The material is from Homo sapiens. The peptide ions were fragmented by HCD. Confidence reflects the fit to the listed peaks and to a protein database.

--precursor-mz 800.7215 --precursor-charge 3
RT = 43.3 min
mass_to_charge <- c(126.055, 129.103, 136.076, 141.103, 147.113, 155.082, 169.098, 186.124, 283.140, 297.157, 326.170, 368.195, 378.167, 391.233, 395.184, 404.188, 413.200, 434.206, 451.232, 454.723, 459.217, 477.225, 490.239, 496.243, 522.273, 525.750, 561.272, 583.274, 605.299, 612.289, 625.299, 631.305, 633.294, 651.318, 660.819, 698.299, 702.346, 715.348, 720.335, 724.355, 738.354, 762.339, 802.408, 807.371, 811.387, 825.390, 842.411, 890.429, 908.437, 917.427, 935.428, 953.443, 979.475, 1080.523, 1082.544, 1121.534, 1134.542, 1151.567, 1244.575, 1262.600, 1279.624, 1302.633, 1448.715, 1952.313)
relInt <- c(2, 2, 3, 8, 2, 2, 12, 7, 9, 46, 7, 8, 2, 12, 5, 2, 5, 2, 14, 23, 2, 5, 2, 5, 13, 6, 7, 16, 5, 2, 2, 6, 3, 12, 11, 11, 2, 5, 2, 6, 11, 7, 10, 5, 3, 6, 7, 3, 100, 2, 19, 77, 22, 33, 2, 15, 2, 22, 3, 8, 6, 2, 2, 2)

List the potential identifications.
1. PPPVMESSQPAQATAPLDSGYEK: high

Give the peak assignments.
129.10 [y1-H2O]; 136.08 [imm(Y)]; 141.10 [internal PA-CO]; 147.11 [y1]; 169.10 [internal PA]; 297.16 [internal QPA]; 326.17 [internal PLD]; 368.20 [internal PAQA]; 391.23 [b4]; 454.72 [y8(2+)]; 490.24 [y9(2+)]; 496.24 [y4]; 522.27 [b5]; 583.27 [y5]; 631.31 [y12-H2O(2+)]; 633.29 [internal PLDSGY]; 651.32 [b6]; 698.30 [y6]; 715.35 [y14-H2O(2+)]; 720.34 [b7-H2O]; 724.36 [y14(2+)]; 738.35 [b7]; 807.37 [b8-H2O]; 811.39 [y7]; 825.39 [b8]; 890.43 [y8-H2O]; 908.44 [y8]; 935.43 [b9-H2O]; 953.44 [b9]; 979.48 [y9]; 1080.52 [y10]; 1121.53 [b11]; 1134.54 [y11-NH3]; 1151.57 [y11]; 1262.60 [y12-NH3]; 1279.62 [y12]; 1302.63 [b13-H2O]

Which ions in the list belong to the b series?
b4, b5, b6, b7, b8, b9 and b11.

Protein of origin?
Interleukin-27 receptor subunit alpha (IL27RA, Q6UWB1), residues 593 to 615.

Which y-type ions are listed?
y1, y4, y5, y6, y7, y8, y9, y10, y11, y12 and y14.